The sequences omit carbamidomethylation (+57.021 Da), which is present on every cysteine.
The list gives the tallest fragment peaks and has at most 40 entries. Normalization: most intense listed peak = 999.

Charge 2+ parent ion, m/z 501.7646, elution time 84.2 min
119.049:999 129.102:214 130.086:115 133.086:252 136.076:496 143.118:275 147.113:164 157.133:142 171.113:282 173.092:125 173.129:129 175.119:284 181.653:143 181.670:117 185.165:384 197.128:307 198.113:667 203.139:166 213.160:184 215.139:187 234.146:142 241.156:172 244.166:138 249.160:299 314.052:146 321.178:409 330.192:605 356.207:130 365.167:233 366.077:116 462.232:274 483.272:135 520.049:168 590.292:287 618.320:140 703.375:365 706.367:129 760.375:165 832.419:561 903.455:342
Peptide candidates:
  VAELQSAER | firm, 99%
Elemental formula: C41H71N13O16 | Monoisotopic mass: 1001.5142 Da | Precursor mass error: +0.5 ppm | Intensity explained: 25% | Bond coverage: 6 of 8 | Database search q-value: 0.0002 | From protein: Chromosome partition protein Smc (smc, P9WGF3) | Species: Mycobacterium tuberculosis | Order not fixed by the main ion series: S6-E8
Fragment assignments:
y7 832.419
y6 703.375
y8 903.455
y5 590.292
y1 175.119
b2 171.113
a2 143.118
y4 462.232

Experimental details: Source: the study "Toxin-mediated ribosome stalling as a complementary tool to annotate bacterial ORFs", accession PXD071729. Sample source (organism): Mycobacterium tuberculosis H37Rv. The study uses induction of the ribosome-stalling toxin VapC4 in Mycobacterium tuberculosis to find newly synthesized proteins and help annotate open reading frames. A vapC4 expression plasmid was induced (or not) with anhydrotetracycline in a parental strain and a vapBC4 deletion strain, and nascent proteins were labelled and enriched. Protein digestion was performed with trypsin. These spectra were measured on Orbitrap Eclipse.